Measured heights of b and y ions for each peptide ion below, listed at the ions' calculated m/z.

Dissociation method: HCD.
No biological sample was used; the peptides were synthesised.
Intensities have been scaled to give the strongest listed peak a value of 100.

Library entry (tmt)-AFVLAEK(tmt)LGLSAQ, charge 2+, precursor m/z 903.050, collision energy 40
147.076/12 = y1
218.114/5 = y2
301.207/86 = b1
305.146/2 = y3
448.276/100 = b2
547.344/80 = b3
609.387/35 = b7^2
660.428/53 = b4
665.929/14 = b8^2
694.439/42 = b9^2
731.465/33 = b5
750.981/16 = b10^2
794.497/11 = b11^2
830.016/3 = b12^2
860.508/29 = b6
945.593/11 = y7
1074.636/6 = y8
1145.673/7 = y9
1217.766/2 = b7
1258.757/6 = y10
1357.825/3 = y11

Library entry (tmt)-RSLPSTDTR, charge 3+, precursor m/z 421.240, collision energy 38
175.119/19 = y1
193.639/7 = b1^2
237.155/13 = b2^2
276.167/100 = y2
293.697/5 = b3^2
338.667/5 = y6^2
342.224/4 = b4^2
385.740/5 = b5^2
391.194/3 = y3
436.264/4 = b6^2
492.241/4 = y4
493.777/58 = b7^2
544.301/1 = b8^2
579.273/14 = y5
586.387/3 = b3
676.326/14 = y6
770.472/1 = b5
789.410/3 = y7
876.442/2 = y8

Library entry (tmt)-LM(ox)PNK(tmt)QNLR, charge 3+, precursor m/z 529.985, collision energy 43
175.119/100 = y1
288.203/10 = y2
343.254/69 = b1
402.246/10 = y3
444.285/6 = y5^2
490.290/14 = b2
501.306/5 = y6^2
529.825/9 = b5^2
549.833/71 = y7^2
593.855/2 = b6^2
623.350/3 = y8^2
650.876/5 = b7^2
887.562/2 = y5
1001.605/2 = y6
1098.658/7 = y7